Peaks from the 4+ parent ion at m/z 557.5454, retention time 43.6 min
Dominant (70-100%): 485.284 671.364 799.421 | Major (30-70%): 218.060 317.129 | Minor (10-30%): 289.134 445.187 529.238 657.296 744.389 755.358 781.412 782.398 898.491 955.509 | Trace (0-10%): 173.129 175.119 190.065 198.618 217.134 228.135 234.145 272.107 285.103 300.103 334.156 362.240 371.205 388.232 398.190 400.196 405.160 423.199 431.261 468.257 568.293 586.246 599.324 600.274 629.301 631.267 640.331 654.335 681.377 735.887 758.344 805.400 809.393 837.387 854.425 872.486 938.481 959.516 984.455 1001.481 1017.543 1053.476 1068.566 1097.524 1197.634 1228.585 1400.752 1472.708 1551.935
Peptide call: M[Oxidation]HILGIMNQTISKPNADISK
Estimated confidence: 90%
Next best: -
Mods: oxidation on M1
Calculated monoisotopic mass: 2226.1501 Da
Mass error: +1.1 ppm
Cleavages seen: 8 of 19
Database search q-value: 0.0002
Neutral mass: 2226.152 Da
Assigned peaks: 234.15 y2; 285.10 b2; 398.19 b3; 568.29 b5; 681.38 b6; 744.39 y7; 872.49 y8; 959.52 y9

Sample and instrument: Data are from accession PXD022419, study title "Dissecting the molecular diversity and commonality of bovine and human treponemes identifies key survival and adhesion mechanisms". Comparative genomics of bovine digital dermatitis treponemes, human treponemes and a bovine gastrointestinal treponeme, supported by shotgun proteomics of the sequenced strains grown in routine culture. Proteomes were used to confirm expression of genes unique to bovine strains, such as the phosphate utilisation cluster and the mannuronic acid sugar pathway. Proteins were proteolysed with trypsin. The mass spectrometer used for acquisition was Q Exactive.